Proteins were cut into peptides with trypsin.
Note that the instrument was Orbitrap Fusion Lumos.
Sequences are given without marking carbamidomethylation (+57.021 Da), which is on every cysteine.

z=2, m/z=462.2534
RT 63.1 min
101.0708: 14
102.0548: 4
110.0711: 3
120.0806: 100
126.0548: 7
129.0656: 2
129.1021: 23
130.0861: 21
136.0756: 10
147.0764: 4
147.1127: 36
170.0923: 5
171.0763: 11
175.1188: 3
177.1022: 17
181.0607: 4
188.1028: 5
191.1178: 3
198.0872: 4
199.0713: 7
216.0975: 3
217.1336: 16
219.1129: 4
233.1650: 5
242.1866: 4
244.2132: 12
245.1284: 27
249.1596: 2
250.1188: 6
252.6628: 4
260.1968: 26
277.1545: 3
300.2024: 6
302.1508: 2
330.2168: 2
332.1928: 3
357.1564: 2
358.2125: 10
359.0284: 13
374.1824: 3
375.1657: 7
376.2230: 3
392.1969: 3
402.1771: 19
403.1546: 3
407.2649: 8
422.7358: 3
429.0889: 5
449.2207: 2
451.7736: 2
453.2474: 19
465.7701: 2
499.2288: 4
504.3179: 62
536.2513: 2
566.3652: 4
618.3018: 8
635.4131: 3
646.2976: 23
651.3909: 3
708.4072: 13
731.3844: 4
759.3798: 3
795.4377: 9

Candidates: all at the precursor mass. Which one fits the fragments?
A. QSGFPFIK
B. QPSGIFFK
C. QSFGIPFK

It's A: QSGFPFIK. Compare the matched b and y ions: 9 for A, 2 for B and 6 for C.

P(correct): 0.99
Ion assignments:
101.07,a1
120.08,Imm-F
129.10,y1-18
130.09,y1-17
147.11,y1
188.10,a2
198.09,b2-18
199.07,b2-17
216.10,b2
217.13,int(FP-28)
242.19,y2-18
245.13,int(FP)
252.66,y4^2
260.20,y2
302.15,int(GFP)
358.21,int(PFI)
392.20,int(FPF)
402.18,b4-18
407.26,y3
449.22,int(GFPF)
453.25,precursor-18^2
499.23,b5-18
504.32,y4
646.30,b6-18
651.39,y5
708.41,y6
759.38,b7-18
795.44,y7